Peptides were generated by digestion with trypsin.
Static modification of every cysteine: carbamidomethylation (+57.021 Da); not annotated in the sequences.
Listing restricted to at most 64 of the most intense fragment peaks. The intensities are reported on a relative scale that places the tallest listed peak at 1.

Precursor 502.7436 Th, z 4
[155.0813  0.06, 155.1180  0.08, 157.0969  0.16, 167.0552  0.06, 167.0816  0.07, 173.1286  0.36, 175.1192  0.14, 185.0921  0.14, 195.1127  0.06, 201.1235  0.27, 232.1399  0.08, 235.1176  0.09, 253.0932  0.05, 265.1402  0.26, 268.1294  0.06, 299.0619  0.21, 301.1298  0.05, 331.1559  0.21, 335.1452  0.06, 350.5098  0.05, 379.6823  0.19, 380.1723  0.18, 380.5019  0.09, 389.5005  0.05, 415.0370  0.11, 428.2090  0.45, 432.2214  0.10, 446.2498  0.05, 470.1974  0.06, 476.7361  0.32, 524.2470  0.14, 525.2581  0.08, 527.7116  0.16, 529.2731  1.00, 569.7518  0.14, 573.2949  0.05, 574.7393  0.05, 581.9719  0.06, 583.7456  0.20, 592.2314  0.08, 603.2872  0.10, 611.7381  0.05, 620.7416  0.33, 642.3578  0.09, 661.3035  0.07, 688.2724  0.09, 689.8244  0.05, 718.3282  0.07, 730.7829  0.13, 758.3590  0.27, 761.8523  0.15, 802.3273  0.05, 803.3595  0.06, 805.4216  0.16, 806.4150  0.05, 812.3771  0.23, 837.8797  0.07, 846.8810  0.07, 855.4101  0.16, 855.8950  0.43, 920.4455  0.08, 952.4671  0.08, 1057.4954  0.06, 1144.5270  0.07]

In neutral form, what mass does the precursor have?
(m/z − 1.00728) × 4 = 2006.945 Da.

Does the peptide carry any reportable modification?
None to report.

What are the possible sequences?
LSPSTSGPHSHDYLPQER
Assignment confidence: very strong

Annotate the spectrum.
internal GP at 155.0813 | internal SP-CO at 157.0969 | internal SP-H2O at 167.0816 | a2 at 173.1286 | y1 at 175.1192 | internal SP at 185.0921 | b2 at 201.1235 | internal PH at 235.1176 | internal HD at 253.0932 | y4^2 at 265.1402 | y3 at 432.2214 | y4 at 529.2731 | b6 at 573.2949 | y16^3 at 603.2872 | y5 at 642.3578 | y11^2 at 689.8244 | y12^2 at 718.3282 | y13^2 at 761.8523 | y6 at 805.4216 | y14^2 at 812.3771 | y15-H2O^2 at 846.8810 | y15^2 at 855.8950 | y7 at 920.4455 | y8 at 1057.4954 | y9 at 1144.5270

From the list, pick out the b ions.
b2 and b6.

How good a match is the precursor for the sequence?
From the calculated m/z, 502.7434, an error of +0.3 ppm follows.

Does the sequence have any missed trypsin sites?
No missed cleavages.

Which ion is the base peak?
The ion y4 gives the peak at m/z 529.2731; it corresponds to the last 4 residues (PQER), charge 1+.